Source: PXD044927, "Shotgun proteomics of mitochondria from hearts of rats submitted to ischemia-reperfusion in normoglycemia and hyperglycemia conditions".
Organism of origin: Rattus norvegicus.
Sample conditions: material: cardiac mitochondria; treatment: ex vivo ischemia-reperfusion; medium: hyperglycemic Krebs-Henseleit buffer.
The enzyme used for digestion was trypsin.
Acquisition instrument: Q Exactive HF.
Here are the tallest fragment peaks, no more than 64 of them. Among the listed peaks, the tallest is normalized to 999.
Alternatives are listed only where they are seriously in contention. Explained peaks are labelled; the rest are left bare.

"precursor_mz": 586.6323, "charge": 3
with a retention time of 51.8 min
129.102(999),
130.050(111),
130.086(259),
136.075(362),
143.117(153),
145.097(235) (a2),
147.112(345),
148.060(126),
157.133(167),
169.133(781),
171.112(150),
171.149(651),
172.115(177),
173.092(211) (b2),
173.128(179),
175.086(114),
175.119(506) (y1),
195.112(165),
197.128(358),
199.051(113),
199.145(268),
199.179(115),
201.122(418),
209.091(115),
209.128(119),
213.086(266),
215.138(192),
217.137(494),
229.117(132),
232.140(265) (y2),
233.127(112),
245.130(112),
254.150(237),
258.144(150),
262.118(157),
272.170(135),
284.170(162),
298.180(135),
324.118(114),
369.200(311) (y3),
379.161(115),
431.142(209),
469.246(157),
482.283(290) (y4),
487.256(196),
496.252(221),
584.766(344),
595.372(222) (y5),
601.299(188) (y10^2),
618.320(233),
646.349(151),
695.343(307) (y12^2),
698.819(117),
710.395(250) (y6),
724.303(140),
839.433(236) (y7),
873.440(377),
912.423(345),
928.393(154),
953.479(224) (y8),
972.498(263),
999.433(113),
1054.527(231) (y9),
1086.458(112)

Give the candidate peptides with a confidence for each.
ATPVTSFTNEDLLHGR 99%

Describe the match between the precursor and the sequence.
The error is +0.4 ppm, given a calculated m/z of 586.6321.